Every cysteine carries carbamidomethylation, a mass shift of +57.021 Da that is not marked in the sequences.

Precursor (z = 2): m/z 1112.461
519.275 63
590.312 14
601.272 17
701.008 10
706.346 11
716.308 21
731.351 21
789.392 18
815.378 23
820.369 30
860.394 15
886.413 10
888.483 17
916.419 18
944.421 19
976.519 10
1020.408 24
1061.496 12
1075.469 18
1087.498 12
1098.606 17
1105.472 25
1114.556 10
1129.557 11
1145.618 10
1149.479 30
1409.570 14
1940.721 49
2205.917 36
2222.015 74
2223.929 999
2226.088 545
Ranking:
* AIVDSDDVEMDDVDDAPTSSK (prob. 90%)
Modifications: none
Elemental formula: C89H142N22O42S
Theoretical neutral mass: 2222.9373 Da
From protein: PWWP domain-containing protein (PDIGIT_LOCUS2100, A0A9W4U6I9)
Order not fixed by the main ion series: A1-I2, D4-D6, D11-V13, P17-K21
Marked peaks:
519.275	y5
590.312	y6
820.369	y8
1149.479	y11
1409.570	y13
1940.721	y18
1020.408	y19^2+
601.272	b6
716.308	b7
815.378	b8
944.421	b9
1075.469	b10
916.419	a9
2223.929	p

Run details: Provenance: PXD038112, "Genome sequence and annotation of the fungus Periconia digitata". Source organism: Periconia digitata. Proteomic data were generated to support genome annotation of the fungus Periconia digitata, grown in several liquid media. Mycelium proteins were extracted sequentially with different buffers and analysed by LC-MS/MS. The sample: strain: Y3 (CNCM I-4278); material: mycelium. Protein digestion was performed with trypsin. The data come from timsTOF Pro.